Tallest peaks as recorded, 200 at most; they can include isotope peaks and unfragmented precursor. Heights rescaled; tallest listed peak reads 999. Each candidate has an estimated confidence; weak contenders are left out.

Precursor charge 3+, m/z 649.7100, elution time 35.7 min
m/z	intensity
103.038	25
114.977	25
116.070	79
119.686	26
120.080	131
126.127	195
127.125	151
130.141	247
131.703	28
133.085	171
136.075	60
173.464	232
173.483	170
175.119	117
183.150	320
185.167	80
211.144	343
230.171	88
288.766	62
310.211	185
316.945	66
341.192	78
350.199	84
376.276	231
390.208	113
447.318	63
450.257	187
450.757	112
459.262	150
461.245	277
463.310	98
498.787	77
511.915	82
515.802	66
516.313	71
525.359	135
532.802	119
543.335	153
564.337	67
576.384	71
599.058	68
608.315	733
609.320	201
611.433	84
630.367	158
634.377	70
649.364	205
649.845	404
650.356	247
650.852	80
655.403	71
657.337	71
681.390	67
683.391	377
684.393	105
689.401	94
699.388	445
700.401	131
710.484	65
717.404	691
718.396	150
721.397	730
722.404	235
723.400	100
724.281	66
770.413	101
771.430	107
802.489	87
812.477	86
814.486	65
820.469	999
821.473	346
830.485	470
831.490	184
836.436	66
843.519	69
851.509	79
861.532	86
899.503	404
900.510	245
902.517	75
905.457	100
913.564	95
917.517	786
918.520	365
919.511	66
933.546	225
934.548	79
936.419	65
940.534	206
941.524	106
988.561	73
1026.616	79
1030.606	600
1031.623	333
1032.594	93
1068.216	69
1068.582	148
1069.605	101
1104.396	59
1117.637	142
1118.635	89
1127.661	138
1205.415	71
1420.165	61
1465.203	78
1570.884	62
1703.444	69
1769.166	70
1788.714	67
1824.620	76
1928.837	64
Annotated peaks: 120.080 = immonium F, 126.127 = reporter, 127.125 = reporter, 130.141 = reporter, 175.119 = y1, 183.150 = int PI-CO, 211.144 = int PI, 230.171 = cleaved tag, 310.211 = int PIV, 390.208 = y3, 461.245 = y4, 515.802 = y9²⁺, 543.335 = b3, 608.315 = y5, 609.320 = y5 isotope, 630.367 = b4, 689.401 = a5, 699.388 = b5-H2O, 717.404 = b5, 721.397 = y6, 722.404 = y6 isotope, 802.489 = a6, 812.477 = b6-H2O, 820.469 = y7, 821.473 = y7 isotope, 830.485 = b6, 831.490 = b6 isotope, 899.503 = b7-H2O, 900.510 = b7-H2O isotope, 917.517 = b7, 918.520 = b7 isotope, 933.546 = y8, 934.548 = y8 isotope, 1030.606 = y9, 1117.637 = y10, 1118.635 = y10 isotope, 1127.661 = b9
Match: (tmt)-ALESSLSPIVIFATNR
ID confidence: confident, 99%
Other contenders: none close
Chemical formula: C85[13C]4H148N21[15N]O26
Precursor mass error: +2.2 ppm
Explained intensity: 58%
Cleavages seen: 12 of 15
Measured neutral mass: 1946.108 Da
Residues the ladder does not order: A1-E3, T14-N15

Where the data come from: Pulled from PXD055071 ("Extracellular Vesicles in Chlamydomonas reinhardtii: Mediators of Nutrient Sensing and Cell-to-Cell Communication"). Sample organism: Chlamydomonas reinhardtii. Conditions of this sample: material: extracellular vesicles from culture medium. For digestion, trypsin was used. Recorded with HCD fragmentation (instrument: Orbitrap Fusion).